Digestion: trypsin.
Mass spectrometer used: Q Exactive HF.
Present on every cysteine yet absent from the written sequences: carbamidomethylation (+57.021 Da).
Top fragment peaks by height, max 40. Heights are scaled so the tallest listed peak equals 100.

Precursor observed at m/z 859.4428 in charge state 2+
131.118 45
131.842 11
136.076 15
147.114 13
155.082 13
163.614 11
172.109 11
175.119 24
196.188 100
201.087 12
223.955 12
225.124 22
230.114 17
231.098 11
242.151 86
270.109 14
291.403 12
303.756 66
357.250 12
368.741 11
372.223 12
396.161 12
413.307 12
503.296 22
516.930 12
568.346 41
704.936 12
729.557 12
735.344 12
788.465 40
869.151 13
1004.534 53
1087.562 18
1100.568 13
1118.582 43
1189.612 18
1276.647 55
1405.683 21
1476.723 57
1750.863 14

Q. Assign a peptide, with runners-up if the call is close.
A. LQAESANSEATISQLR
Probability: 0.99

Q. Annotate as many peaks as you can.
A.
* 175.119 = y1
* 201.087 = int(AE)
* 225.124 = b2-NH3
* 242.151 = b2
* 503.296 = y4
* 788.465 = y7
* 1004.534 = y9
* 1100.568 = y10-H2O
* 1118.582 = y10
* 1189.612 = y11
* 1276.647 = y12
* 1405.683 = y13
* 1476.723 = y14
Probably mixed in: REQGYTPSGTGNQNPAGMYPVAGPK [z=3] - y1 147.114, y4 372.223, y6 568.346, b6 735.344, y11 1087.562